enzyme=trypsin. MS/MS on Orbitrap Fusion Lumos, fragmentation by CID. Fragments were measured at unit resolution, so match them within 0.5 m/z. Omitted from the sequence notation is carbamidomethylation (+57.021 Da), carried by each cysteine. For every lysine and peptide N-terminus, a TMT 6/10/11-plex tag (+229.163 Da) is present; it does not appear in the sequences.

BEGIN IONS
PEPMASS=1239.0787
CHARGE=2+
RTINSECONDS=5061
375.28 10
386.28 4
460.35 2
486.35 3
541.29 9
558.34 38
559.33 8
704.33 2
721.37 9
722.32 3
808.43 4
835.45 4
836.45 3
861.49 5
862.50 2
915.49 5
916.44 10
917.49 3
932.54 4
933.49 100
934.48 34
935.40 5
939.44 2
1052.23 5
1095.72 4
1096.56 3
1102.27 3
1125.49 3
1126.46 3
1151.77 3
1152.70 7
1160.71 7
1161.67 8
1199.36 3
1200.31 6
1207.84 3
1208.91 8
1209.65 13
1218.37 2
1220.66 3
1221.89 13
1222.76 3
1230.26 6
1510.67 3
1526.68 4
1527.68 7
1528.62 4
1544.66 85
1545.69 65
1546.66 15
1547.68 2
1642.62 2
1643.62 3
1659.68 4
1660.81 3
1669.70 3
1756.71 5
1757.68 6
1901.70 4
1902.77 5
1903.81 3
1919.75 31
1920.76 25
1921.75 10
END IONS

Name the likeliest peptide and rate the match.
RGDYPDYQQWMGFNDSIR [very strong, 99%]

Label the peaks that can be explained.
375.28 = y3, 386.28 = b1, 541.29 = b3-NH3, 558.34 = b3, 559.33 = b3 M+1, 704.33 = b4-NH3, 721.37 = b4, 722.32 = b4 M+1, 808.43 = y7, 915.49 = b6-H2O, 916.44 = b6-NH3, 917.49 = b6-NH3 M+1, 933.49 = b6, 934.48 = b6 M+1, 939.44 = y8, 1096.56 = b7, 1125.49 = y9, 1230.26 = prec-H2O^2, 1510.67 = a10, 1526.68 = y12-H2O, 1527.68 = y12-NH3, 1528.62 = y12-NH3 M+1, 1544.66 = y12, 1545.69 = y12 M+1, 1642.62 = y13-NH3, 1643.62 = y13-NH3 M+1, 1659.68 = y13, 1660.81 = y13 M+1, 1669.70 = b11, 1756.71 = y14, 1757.68 = y14 M+1, 1902.77 = y15-NH3, 1903.81 = y15-NH3 M+1, 1919.75 = y15, 1920.76 = y15 M+1

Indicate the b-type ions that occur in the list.
b1, b3, b4, b6, b7 and b11.

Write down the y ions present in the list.
y3, y7, y8, y9, y12, y13, y14 and y15.